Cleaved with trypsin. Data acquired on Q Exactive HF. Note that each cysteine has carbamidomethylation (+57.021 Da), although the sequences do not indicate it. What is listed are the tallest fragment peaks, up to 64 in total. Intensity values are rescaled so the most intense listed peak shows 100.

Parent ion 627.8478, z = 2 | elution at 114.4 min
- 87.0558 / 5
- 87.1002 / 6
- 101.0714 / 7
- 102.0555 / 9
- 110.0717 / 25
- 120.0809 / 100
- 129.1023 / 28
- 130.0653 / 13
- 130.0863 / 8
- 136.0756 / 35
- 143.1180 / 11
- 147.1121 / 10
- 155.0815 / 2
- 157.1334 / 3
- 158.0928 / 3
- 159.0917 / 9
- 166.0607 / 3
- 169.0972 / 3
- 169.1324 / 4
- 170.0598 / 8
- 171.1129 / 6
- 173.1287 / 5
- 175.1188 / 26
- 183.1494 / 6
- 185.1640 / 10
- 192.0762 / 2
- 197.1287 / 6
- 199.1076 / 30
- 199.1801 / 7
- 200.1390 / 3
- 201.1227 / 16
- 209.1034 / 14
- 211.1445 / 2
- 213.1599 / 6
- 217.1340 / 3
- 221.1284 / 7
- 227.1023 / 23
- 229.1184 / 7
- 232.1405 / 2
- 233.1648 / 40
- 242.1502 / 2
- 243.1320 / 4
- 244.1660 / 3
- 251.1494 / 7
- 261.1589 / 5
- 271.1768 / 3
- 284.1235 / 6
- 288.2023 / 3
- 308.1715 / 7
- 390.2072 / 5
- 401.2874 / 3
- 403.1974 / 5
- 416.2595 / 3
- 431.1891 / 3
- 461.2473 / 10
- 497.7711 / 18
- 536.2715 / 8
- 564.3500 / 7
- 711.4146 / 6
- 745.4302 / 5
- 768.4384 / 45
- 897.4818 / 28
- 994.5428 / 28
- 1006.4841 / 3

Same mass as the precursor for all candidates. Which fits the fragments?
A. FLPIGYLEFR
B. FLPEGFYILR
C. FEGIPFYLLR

Pick B, FLPEGFYILR. Match counts for b and y ions: 5 for A, 10 for B and 5 for C.

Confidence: 99%
Peak identities: 120.0809: imm(F); 768.4384: y6; 233.1648: a2; 136.0756: imm(Y); 199.1076: internal-PE-CO; 897.4818: y7; 994.5428: y8; 175.1188: y1; 227.1023: internal-PE; 497.7711: y8++; 102.0555: imm(E); 564.3500: y4; 284.1235: internal-PEG; 711.4146: y5; 183.1494: internal-LP-CO; 261.1589: b2; 271.1768: y2-NH3; 431.1891: internal-PEGF; 288.2023: y2; 158.0928: y1-NH3; 401.2874: y3; 211.1445: internal-LP